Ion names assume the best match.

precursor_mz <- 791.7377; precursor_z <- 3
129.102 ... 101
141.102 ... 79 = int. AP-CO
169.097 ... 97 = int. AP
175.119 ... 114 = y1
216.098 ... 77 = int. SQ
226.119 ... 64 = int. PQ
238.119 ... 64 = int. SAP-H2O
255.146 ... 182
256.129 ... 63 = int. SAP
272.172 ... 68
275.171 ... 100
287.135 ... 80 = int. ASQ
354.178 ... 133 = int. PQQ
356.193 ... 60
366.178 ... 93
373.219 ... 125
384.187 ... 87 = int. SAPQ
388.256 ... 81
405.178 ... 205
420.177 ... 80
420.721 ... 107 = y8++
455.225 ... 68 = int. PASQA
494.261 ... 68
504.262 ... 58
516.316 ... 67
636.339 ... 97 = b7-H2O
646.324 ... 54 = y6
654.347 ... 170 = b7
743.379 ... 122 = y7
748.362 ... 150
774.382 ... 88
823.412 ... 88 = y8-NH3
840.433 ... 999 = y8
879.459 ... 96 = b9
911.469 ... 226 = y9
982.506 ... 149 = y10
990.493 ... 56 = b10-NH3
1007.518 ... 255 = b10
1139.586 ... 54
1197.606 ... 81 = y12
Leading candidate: LPSPTSAPQQPASQAAPPTQGQGR as its M+1 isotope
Reliability: 0.90
Alternatives: none
PTMs: none | Formula: C100H162N32O35 | Calculated monoisotopic mass: 2371.1880 Da | Protein's organism: Homo sapiens | Measured neutral mass: 2372.191 Da (M+1 peak) | Order not shown by the fragments: L1-A7, P8-Q9, P11-A12, S13-Q14, T19-G23

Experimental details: The biological material was derived from Homo sapiens. Recorded for this sample: clinical group: histologically normal; time: adult; material: frontal cortex; extract: SDS-PAGE gel protein fractionation; method: gel fractionation, LTQ Orbitrap Elite; fraction: 12. Cleaved with trypsin. The method of fragmentation was HCD.